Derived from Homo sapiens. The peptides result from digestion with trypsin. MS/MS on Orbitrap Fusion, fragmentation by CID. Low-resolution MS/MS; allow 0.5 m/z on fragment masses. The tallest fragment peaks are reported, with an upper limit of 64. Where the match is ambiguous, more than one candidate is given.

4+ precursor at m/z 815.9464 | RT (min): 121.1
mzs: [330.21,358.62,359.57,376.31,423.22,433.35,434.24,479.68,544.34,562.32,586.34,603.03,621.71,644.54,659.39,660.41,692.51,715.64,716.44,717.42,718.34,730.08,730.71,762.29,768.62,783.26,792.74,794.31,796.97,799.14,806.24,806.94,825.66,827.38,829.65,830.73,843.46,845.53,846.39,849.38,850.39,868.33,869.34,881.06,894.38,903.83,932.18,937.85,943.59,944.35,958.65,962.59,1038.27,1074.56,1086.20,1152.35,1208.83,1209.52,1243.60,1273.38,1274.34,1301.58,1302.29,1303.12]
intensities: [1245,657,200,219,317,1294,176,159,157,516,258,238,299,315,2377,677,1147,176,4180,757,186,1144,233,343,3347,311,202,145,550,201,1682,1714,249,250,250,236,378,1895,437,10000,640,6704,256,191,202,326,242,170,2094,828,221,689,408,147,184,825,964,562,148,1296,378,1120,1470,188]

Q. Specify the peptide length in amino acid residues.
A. 25 residues long.

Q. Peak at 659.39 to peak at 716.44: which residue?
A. Gap of 57.05 observed, consistent with residue mass 57.02 for glycine (G).

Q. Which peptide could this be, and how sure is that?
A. (+229.16)-LEGDLK(+229.16)GPHVDVSGPDIDIEGPEGK(+229.16)
Chance of being right: 99%

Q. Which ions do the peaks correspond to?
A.
330.21: y4^2
376.31: y1
423.22: y6^2
433.35: y2
434.24: y2 isotope
562.32: y3
586.34: b7^2
659.39: y4
660.41: y4 isotope
692.51: b16^3
716.44: y5
717.42: y5 isotope
730.08: b17^3
768.62: b18^3
806.24: b19^3
827.38: y6-18
845.53: y6
846.39: y6 isotope
849.38: b20^3
868.33: b21^3
932.18: b14^2
943.59: b23^3
958.65: y7
1038.27: b16^2
1152.35: b18^2
1208.83: b19^2
1273.38: b20^2
1301.58: y10 or b21^2

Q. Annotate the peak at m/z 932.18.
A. The signal at m/z 932.18 corresponds to b14^2, namely the first 14 residues (LEGDLKGPHVDVSG), charge 2+.

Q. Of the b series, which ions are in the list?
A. b7, b14, b16, b17, b18, b19, b20, b21 and b23.